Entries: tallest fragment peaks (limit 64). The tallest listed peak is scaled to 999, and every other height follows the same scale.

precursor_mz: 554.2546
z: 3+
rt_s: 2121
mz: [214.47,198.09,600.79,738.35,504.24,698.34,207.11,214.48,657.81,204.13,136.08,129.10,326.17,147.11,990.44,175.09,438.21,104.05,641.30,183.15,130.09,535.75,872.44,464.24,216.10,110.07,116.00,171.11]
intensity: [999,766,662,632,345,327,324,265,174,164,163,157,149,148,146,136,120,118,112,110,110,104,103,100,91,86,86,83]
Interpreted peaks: imm. M at 104.05, imm. H at 110.07, y1-H2O at 129.10, y1-NH3 at 130.09, y1 at 147.11, b3-H2O at 198.09, y2 at 204.13, b3 at 216.10, internal PID at 326.17, y9(2+) at 438.21, y6 at 504.24, y12(2+) at 600.79, y7 at 641.30, y13(2+) at 657.81, y8 at 738.35, y10 at 990.44
Likeliest peptide: GSAMNPIDHPHGGGEGK - 0.99
Modified residues: none | Formula: C68H105N23O24S | Theoretical neutral mass: 1659.7424 Da | Precursor mass error: -0.2 ppm | Bonds covered: 10 of 16 | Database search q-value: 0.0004 | Neutral mass: 1659.742 Da | Order not fixed by the main ion series: G1-A3, P6-I7, G12-E15

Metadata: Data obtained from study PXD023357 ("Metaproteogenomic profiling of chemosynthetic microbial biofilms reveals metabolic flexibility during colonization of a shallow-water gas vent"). The sample: organism: microbial mat metagenome (Epsilon- and Gammaproteobacteria); material: filamentous microbial biofilm; setting: shallow-water marine gas vent, about 3 m depth; extract: total protein, Laemmli buffer and urea, in-gel trypsin digest; method: label-free nanoLC-MS/MS, C18, Q Exactive HF, data-dependent acquisition. Enzyme used for proteolysis: trypsin.